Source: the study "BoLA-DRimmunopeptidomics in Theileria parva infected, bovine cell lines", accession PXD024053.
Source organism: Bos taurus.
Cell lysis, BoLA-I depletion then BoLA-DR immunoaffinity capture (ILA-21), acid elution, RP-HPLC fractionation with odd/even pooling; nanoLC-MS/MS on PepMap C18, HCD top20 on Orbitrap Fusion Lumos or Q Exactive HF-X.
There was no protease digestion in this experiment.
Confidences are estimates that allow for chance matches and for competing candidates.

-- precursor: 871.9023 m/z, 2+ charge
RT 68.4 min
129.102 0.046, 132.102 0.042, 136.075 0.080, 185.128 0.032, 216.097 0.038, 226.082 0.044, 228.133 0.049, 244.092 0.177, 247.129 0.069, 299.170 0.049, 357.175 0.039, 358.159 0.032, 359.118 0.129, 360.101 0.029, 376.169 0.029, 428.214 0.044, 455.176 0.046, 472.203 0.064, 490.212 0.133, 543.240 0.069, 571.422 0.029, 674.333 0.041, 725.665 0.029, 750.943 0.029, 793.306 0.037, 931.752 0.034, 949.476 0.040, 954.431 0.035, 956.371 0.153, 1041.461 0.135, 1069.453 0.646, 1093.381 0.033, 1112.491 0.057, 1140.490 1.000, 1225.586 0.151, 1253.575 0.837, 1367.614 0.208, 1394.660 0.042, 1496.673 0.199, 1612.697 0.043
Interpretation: DAYDGRDYIALNEDL
Estimated probability: 50%
Lower-ranked matches: DAYDGRDYLALNEDL, probability 50%
Mass alone cannot separate the I and L versions.
Measured neutral mass: 1741.790 Da
Peaks accounted for (top candidate):
132.10: y1
136.08: imm Y
185.13: int(IA)
216.10: int(NE-28)
226.08: int(NE-18)
228.13: int(LN)
244.09: int(NE)
247.13: y2
299.17: int(ALN)
357.18: int(LNE)
358.16: y3-18
359.12: int(NED)
376.17: y3
428.21: int(ALNE)
472.20: y4-18
490.21: y4
674.33: y6
793.31: b7
956.37: b8
1041.46: a9
1069.45: b9
1112.49: a10
1140.49: b10
1225.59: a11
1253.58: b11
1367.61: b12